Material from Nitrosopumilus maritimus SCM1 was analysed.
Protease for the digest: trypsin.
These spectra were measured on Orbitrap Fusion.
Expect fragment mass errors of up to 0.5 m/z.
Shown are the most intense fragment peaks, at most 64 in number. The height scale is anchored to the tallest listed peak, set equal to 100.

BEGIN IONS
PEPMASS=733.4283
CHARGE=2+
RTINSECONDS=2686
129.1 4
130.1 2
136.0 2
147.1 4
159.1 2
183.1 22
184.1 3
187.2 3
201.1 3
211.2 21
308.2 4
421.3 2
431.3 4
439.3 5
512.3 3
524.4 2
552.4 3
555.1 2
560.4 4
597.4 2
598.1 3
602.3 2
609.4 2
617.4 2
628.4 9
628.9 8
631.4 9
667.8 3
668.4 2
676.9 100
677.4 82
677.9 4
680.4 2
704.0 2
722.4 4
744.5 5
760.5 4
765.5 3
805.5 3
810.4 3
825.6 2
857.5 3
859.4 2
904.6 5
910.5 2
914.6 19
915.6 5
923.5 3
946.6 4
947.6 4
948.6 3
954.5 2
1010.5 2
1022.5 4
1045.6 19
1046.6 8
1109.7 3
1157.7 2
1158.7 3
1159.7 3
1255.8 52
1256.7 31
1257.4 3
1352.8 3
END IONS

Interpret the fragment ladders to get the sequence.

The precursor appears at m/z 733.4283 with charge 2+; its neutral mass is 1464.842 Da.

y ladder from the C-terminus, baseline water + proton = 19.018:
y1 147.1: +128.1 = K/Q
y? 431.3: +284.2 = a gap that may be F + H, or H + M(+15.99), or K/Q + R (this step gives no order)
y? 560.4: +129.1 = E
y? 631.4: +71.0 = A
y? 744.5: +113.1 = L/I
y? 857.5: +113.0 = L/I
y? 914.6: +57.1 = G
y? 1045.6: +131.0 = M
y? 1158.7: +113.1 = L/I
y? 1255.8: +97.1 = P
y? 1352.8: +97.0 = P
MH+ exceeds the last y ion by 113.0, corresponding to L/I

b ladder (N-terminus first), start = proton (1.007):
b2 211.2: +210.2 = a gap that may be L/I + P (this step gives no order)
b3 308.2: +97.0 = P
b4 421.3: +113.1 = L/I
b5 552.4: +131.1 = M
b6 609.4: +57.0 = G
b7 722.4: +113.0 = L/I

These steps get as far as LPPLMGLLAE[284.2](K/Q), leaving the gaps open. Leu and Ile weigh the same, so both are written L.

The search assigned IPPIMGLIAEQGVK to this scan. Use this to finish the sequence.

- QGV: calculated 284.148, observed 284.2
Total: 1464.837 Da calculated, 1464.842 Da from the precursor.

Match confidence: confident, 99%
Marked peaks:
147.1: y1
431.3: y4
560.4: y5
631.4: y6
744.5: y7
857.5: y8
914.6: y9
1045.6: y10
1158.7: y11
1255.8: y12
628.4: y12 2+
1352.8: y13
676.9: y13 2+
211.2: b2
308.2: b3
421.3: b4
552.4: b5
609.4: b6
722.4: b7
129.1: y1-H2O
183.1: a2
524.4: a5
915.6: y9 isotope
1046.6: y10 isotope
1256.7: y12 isotope